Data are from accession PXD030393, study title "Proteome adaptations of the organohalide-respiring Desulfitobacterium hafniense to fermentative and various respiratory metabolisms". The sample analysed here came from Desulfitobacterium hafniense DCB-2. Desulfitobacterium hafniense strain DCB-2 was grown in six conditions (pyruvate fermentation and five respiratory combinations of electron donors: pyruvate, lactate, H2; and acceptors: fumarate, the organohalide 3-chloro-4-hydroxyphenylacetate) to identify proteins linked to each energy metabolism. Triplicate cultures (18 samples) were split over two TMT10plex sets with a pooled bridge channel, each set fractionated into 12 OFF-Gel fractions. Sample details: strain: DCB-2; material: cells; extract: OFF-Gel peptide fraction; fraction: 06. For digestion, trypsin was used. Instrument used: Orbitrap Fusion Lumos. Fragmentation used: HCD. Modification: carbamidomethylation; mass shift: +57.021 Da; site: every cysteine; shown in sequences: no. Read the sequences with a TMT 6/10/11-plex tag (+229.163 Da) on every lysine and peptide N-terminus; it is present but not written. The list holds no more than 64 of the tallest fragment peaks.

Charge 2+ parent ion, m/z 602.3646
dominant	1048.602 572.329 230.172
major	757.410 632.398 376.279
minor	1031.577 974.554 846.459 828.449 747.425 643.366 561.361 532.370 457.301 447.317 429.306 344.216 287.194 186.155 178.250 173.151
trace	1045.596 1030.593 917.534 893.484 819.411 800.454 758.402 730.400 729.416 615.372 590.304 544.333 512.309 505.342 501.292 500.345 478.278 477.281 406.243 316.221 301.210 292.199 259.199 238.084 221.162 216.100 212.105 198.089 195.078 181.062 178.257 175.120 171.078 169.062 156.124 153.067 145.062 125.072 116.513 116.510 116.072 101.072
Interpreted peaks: intact tag = 230.172, a1 = 259.199, b1 = 287.194, a2 = 316.221, b2 = 344.216, y1 = 376.279, a3 = 429.306, y2 = 447.317, b3 = 457.301, y3-17 = 544.333, y3 = 561.361, b4 = 572.329, y4-17 = 615.372, y4 = 632.398, b5 = 643.366, y5-18 = 729.416, y5-17 = 730.400, y5 = 747.425, b6 = 757.410, a7 = 800.454, b7 = 828.449, y7 = 917.534
Leading candidate: GGIDANAK
Chance of being right: 0.99
Mods: only the fixed ones
Formula: C46[13C]8H92N12[15N]2O16
Mass error: +10.1 ppm
Share of listed intensity explained: 59%
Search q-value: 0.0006
Source protein: Fumarate reductase/succinate dehydrogenase flavoprotein domain protein (Dhaf_2538, B8FUF1)
Residues: 534-541
Protein's organism: Desulfitobacterium hafniense
Neutral mass: 1202.715 Da
Residues whose order the peaks leave open: none